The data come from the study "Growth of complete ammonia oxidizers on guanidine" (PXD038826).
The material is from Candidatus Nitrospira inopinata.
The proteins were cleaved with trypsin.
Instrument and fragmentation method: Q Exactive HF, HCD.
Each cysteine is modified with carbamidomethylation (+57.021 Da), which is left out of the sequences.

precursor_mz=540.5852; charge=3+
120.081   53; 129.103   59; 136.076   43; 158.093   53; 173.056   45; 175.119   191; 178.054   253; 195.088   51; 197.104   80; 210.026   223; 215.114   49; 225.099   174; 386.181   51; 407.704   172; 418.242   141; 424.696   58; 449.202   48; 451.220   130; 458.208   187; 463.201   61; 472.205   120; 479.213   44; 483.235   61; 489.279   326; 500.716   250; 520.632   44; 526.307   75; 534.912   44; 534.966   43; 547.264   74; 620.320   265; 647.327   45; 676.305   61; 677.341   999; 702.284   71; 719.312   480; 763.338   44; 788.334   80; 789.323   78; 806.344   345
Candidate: [+43.0058]-EGRFADSHGMASVGR (confidence 90%)
Modifications: carbamylation on the N-terminus
Molecular formula: C65H102N24O23S
Monoisotopic mass: 1618.7270 Da
Intensity explained: 77%
Backbone bonds with an ion: 9 of 14
Protein: YncE family protein (NITINOP_0139, A0A0S4KS31)
Protein positions: 287-301
Neutral mass: 1618.734 Da
Residues whose order the peaks leave open: G2-R3, F4-D6, S12-G14
Fragment annotation:
| m/z | ion |
|---|---|
| 677.341 | y7 |
| 719.312 | b6 |
| 806.344 | b7 |
| 489.279 | y5 |
| 620.320 | y6 |
| 500.716 | b9^2 |
| 175.119 | y1 |
| 225.099 | int. SH |
| 407.704 | y8^2 |
| 418.242 | y4 |
| 451.220 | y9^2 |
| 472.205 | b8^2 |
| 788.334 | b7-H2O |
| 197.104 | int. SH-CO |
| 789.323 | b7-NH3 |
| 702.284 | b6-NH3 |
| 483.235 | y14^3 |
| 463.201 | b8-H2O^2 |
| 120.081 | immonium F |
| 158.093 | y1-NH3 |
| 195.088 | int. HG |
| 386.181 | b3 |
| 215.114 | y2-NH3 |
| 173.056 | b1 |
| 534.912 | prec-NH3^3 |